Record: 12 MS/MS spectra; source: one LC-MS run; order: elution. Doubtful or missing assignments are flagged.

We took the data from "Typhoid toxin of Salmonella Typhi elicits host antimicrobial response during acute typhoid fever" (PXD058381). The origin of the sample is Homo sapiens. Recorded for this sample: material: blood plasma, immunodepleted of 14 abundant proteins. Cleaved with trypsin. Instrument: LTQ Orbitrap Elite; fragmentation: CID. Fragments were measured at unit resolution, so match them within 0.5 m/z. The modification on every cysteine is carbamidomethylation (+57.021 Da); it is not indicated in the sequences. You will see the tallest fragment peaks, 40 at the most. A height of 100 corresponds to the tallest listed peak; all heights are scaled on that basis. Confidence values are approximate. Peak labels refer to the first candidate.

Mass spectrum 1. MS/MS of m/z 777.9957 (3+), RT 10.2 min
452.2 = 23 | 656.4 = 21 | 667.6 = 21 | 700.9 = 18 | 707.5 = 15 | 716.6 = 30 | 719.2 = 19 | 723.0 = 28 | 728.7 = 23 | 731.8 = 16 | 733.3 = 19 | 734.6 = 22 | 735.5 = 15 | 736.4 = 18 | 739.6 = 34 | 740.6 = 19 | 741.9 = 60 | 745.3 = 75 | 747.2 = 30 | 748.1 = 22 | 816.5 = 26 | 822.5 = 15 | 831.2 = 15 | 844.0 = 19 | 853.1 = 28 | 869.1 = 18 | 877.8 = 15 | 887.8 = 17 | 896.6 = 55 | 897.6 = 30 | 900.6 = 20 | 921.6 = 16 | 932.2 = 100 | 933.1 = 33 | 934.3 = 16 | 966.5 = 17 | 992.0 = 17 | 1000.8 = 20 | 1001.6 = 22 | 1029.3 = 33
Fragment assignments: y5 = 656.4 | y6 = 816.5 | y8 = 1001.6 | y12²⁺ = 716.6 | y14²⁺ = 853.1 | y15²⁺ = 896.6 | y16²⁺ = 932.2 | y17²⁺ = 1000.8 | y17³⁺ = 667.6 | y18²⁺ = 1029.3 | b8 = 900.6 | b4-NH3 = 452.2
ID: CNGHASLCNTNTGKCFCTTK with an M+1 precursor
Confidence: 90%
Mods: only the fixed ones; Chemical formula: C91H147N31O33S4

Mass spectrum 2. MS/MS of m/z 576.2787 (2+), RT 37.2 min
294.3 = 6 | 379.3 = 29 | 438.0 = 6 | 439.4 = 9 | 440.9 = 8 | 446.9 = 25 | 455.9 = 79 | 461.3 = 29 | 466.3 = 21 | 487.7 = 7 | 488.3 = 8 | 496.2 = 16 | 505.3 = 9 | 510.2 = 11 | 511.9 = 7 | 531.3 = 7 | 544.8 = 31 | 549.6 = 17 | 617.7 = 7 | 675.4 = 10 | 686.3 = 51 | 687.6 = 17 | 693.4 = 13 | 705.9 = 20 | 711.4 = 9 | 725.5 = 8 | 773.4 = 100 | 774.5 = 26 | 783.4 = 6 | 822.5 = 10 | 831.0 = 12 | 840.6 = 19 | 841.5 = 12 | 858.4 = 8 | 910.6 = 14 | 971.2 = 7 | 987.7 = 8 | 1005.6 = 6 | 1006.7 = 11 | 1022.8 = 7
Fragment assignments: y2 = 294.3 | y6 = 686.3 | y7 = 773.4 | y8 = 910.6 | y8²⁺ = 455.9 | b3 = 379.3 | b4 = 466.3 | b7 = 711.4 | b8 = 858.4 | b9 = 1005.6 | b7-H2O = 693.4 | b5-H2O or y9²⁺ = 505.3 | y7 M+1 = 774.5
ID: [+27.9949]-NVHSGSTFFK
Confidence: 85%
Mods: formylation on the N-terminus; Chemical formula: C52H74N14O16

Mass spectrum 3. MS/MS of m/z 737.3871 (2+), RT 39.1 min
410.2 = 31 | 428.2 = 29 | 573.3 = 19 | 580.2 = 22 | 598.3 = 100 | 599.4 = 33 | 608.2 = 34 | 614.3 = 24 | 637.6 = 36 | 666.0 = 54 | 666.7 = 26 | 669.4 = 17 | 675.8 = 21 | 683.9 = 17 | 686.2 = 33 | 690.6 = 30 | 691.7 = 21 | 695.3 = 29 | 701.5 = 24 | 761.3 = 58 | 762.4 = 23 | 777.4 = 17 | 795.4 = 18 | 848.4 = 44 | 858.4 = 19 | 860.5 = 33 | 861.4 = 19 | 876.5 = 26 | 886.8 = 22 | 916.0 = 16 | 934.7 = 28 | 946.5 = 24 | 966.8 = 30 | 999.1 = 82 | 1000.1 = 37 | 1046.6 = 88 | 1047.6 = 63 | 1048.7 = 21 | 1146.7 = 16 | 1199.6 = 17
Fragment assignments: y5 = 598.3 | y6 = 761.3 | y7 = 860.5 | y8 = 1046.6 | y9²⁺ = 573.3 | y10²⁺ = 637.6 | b4 = 428.2 | b5 = 614.3 | b7 = 876.5 | b10 = 1199.6 | b4-H2O = 410.2 | b6-H2O = 695.3 | b7-H2O = 858.4 | y5 M+1 = 599.4 | y6 M+1 = 762.4 | y7 M+1 = 861.4 | y8 M+1 = 1047.6
ID: [+27.9949]-GDKVWVYPPEKK
Confidence: 85%
Mods: formylation on the N-terminus; Chemical formula: C70H104N16O19

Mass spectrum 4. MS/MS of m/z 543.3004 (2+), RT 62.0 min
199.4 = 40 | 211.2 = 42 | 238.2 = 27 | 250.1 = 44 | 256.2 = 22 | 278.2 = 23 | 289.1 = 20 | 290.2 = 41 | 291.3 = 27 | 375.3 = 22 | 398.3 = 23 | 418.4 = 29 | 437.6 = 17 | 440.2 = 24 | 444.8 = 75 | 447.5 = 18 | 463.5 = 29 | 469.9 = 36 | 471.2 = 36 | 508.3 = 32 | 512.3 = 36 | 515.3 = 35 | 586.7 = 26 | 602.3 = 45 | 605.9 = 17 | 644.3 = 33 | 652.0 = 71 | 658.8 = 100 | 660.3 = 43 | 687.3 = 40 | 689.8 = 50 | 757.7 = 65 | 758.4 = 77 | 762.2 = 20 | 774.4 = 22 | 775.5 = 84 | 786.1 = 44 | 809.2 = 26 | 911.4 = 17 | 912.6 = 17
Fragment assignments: y2 = 290.2 | y3 = 418.4 | y5 = 660.3 | y6 = 774.4 | b2 = 199.4 | b8 = 911.4 | a4 = 398.3
ID: [+27.9949]-GILNEIKDR
Confidence: 30%

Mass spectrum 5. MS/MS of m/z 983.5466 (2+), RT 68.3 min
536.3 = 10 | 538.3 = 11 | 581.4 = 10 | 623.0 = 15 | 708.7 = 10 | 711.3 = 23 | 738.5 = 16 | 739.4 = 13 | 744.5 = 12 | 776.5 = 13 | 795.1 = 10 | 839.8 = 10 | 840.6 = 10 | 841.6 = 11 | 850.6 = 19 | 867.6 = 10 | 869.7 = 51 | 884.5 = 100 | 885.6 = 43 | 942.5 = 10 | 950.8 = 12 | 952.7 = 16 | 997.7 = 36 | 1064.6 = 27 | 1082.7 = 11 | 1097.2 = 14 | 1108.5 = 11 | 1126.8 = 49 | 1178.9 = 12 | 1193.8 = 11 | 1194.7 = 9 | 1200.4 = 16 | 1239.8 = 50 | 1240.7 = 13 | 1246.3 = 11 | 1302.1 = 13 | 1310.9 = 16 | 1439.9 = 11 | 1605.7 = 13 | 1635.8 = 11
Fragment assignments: y8 = 884.5 | y9 = 997.7 | y10 = 1126.8 | y11 = 1239.8 | y12 = 1310.9 | y14²⁺ = 776.5 | y16²⁺ = 869.7 | b10 = 1082.7 | b15 = 1635.8 | y8-NH3 = 867.6 | b10-H2O = 1064.6 | y8 M+1 = 885.6 | y11 M+1 = 1240.7
ID: LN[+0.9840]GEIQALELPQKAEALK
Confidence: 70%
Also possible: LNGEIQ[+0.9840]ALELPQKAEALK, probability 15%

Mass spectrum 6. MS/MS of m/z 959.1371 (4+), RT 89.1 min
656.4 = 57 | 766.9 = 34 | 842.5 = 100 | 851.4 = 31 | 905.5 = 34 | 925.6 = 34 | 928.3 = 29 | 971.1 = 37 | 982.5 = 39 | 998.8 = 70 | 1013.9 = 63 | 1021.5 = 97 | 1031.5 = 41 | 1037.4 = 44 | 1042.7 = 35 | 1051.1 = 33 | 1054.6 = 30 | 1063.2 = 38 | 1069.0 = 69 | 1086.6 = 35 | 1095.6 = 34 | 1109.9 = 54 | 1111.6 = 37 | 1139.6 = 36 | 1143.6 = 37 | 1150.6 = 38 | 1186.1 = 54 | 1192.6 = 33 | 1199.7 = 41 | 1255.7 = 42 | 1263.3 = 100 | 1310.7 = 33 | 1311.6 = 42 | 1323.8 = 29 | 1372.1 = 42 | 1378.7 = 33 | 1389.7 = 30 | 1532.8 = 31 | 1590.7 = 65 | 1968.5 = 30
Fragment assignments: y5 = 656.4 | y7 = 842.5 | y10 = 1199.7 | y18²⁺ = 1063.2 | b10 = 925.6 | b11 = 982.5 | b13 = 1150.6 | b14 = 1310.7 | b22²⁺ = 1109.9 | b15-H2O = 1389.7
ID: ADPGTPGEAEGPACPAACVCSYDDDADELSVFCSSR
Confidence: 90%
Mods: only the fixed ones; Chemical formula: C155H233N43O63S4

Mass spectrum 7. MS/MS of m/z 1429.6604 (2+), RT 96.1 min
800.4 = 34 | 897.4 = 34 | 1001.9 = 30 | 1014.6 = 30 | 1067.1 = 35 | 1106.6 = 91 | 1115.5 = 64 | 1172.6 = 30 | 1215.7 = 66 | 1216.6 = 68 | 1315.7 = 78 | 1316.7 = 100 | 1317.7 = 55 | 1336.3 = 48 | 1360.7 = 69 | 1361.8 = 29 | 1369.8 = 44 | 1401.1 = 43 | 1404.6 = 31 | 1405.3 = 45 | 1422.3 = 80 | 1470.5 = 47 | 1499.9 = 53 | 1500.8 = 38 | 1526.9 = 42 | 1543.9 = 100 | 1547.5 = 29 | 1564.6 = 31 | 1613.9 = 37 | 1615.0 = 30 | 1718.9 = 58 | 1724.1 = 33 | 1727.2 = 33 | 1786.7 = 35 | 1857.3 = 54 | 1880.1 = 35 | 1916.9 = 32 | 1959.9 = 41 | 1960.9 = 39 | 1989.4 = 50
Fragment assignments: y11 = 1215.7 | y12 = 1316.7 | y14 = 1500.8 | y15 = 1613.9 | y18 = 1959.9 | y12 M+1 = 1317.7 | y15 M+1 = 1615.0 | y18 M+1 = 1960.9
ID: MGPSSAVPGDSMQLAITGGN[+0.9840]EEGFFTTR
Confidence: 50%

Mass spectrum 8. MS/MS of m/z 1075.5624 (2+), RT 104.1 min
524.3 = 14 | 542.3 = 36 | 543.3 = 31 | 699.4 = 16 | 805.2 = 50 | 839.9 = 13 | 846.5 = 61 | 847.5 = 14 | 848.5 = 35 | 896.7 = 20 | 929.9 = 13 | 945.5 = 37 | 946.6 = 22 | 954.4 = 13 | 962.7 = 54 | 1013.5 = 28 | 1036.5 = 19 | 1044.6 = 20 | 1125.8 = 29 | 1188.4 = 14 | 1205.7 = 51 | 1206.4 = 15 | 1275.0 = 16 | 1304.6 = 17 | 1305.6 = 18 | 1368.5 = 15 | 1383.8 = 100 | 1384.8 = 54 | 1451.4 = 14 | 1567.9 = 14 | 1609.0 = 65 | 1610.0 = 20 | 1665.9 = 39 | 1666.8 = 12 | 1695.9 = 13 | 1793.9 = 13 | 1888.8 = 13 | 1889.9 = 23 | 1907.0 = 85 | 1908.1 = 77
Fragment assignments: y6 = 699.4 | y7 = 846.5 | y8 = 945.5 | y9 = 1044.6 | y12 = 1383.8 | y14 = 1609.0 | y14²⁺ = 805.2 | y15 = 1695.9 | y15²⁺ = 848.5 | y17²⁺ = 962.7 | b5 = 542.3 | b11 = 1205.7 | b12 = 1304.6 | b15 = 1665.9 | b16 = 1793.9 | b17 = 1907.0 | y16-H2O²⁺ = 896.7 | b5-H2O = 524.3 | y7 M+1 = 847.5 | y8 M+1 = 946.6 | y12 M+1 = 1384.8 | y14 M+1 = 1610.0 | b15 M+1 = 1666.8 | b17 M+1 = 1908.1
ID: [+27.9949]-VVNNSPQPQNVVFDVQIPK
Confidence: 80%

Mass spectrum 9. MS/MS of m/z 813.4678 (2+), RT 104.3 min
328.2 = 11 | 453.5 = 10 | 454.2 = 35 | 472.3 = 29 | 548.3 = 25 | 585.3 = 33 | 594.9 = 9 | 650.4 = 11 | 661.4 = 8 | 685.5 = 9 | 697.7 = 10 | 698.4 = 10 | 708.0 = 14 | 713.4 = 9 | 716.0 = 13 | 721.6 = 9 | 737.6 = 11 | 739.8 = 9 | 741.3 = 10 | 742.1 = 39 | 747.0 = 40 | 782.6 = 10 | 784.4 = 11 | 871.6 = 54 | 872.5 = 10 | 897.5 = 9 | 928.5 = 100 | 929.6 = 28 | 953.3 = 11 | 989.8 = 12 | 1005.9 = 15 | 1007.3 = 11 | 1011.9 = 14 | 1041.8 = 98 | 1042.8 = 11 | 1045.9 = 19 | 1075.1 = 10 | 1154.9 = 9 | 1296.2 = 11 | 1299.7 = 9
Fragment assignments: y4 = 548.3 | y5 = 661.4 | y7 = 871.6 | y8 = 928.5 | y9 = 1041.8 | y10 = 1154.9 | y13²⁺ = 685.5 | y14²⁺ = 742.1 | b3 = 328.2 | b5 = 472.3 | b6 = 585.3 | b7 = 698.4 | b5-H2O = 454.2 | y7 M+1 = 872.5 | y8 M+1 = 929.6 | y9 M+1 = 1042.8
ID: [+27.9949]-DIASGLIGPLIICKK
Confidence: 90%
Mods: formylation on the N-terminus; Chemical formula: C73H128N18O21S

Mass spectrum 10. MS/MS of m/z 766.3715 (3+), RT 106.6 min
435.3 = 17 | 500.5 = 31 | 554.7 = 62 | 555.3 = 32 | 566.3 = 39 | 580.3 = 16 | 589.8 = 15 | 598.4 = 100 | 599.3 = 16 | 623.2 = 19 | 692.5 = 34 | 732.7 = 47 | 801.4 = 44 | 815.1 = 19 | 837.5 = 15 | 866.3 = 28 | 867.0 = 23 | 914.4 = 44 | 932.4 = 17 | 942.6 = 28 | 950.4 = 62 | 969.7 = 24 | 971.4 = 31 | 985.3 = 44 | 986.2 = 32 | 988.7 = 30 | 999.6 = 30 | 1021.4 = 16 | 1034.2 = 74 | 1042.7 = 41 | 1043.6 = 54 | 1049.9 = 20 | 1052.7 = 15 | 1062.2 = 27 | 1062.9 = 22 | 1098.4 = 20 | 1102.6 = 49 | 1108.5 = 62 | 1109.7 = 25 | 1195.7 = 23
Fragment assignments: y3 = 435.3 | y4 = 566.3 | y8 = 1108.5 | y9 = 1195.7 | y9²⁺ = 598.4 | y11²⁺ = 692.5 | y16²⁺ = 950.4 | b8 = 801.4 | b9 = 914.4 | b10 = 971.4 | b11 = 1102.6 | b16²⁺ = 866.3 | b18²⁺ = 988.7 | b19²⁺ = 1062.2
ID: IVEGSDAEIGMSPW[+31.9898]QVMLFR
Confidence: 40%

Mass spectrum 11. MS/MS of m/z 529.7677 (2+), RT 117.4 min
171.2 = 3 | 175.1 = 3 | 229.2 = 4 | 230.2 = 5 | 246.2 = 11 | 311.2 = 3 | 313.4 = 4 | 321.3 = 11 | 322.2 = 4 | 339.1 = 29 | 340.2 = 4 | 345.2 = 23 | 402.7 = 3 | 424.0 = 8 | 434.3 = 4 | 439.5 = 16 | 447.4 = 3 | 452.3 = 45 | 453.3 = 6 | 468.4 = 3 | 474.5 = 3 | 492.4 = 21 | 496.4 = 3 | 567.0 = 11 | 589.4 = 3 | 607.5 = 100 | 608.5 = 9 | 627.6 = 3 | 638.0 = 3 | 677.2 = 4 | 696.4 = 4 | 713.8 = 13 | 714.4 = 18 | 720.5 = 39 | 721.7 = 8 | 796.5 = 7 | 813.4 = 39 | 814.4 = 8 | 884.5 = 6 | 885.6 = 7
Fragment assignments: y1 = 175.1 | y2 = 246.2 | y3 = 345.2 | y4 = 492.4 | y5 = 607.5 | y6 = 720.5 | b2 = 339.1 | b3 = 452.3 | b5 = 714.4 | b6 = 813.4 | b7 = 884.5 | y2-NH3 = 229.2 | y5-H2O = 589.4 | b2-H2O = 321.3 | b5-H2O = 696.4 | a2 = 311.2 | b3 M+1 = 453.3 | y5 M+1 = 608.5 | y6 M+1 = 721.7 | b6 M+1 = 814.4
ID: [+27.9949]-YFIDFVAR
Confidence: 90%
Mods: formylation on the N-terminus; Chemical formula: C52H71N11O13

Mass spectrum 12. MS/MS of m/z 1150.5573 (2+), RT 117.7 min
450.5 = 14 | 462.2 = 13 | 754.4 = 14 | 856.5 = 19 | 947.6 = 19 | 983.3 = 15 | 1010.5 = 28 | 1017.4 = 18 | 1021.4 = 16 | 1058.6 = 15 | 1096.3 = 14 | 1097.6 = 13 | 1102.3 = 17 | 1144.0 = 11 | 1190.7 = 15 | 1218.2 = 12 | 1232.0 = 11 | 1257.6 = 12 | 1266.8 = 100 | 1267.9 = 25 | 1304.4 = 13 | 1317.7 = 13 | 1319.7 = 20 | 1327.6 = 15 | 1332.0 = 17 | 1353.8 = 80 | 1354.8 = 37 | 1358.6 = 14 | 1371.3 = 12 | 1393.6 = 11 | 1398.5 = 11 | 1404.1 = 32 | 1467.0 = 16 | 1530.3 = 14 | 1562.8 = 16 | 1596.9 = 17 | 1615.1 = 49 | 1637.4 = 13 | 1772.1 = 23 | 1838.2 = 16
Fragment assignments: y4 = 450.5 | y8 = 856.5 | y12 = 1266.8 | y13 = 1353.8 | y14 = 1467.0 | b8 = 947.6 | b12 = 1332.0 | y15-NH3 = 1596.9 | b9-NH3 = 1017.4 | b15-H2O = 1615.1 | y12 M+1 = 1267.9 | y13 M+1 = 1354.8
ID: NDNDN[+0.9840]IFLSPLSISTAFAMTK
Confidence: 35%
Also possible: NDN[+0.9840]DNIFLSPLSISTAFAMTK, probability 25%; N[+0.9840]DNDNIFLSPLSISTAFAMTK, probability 10%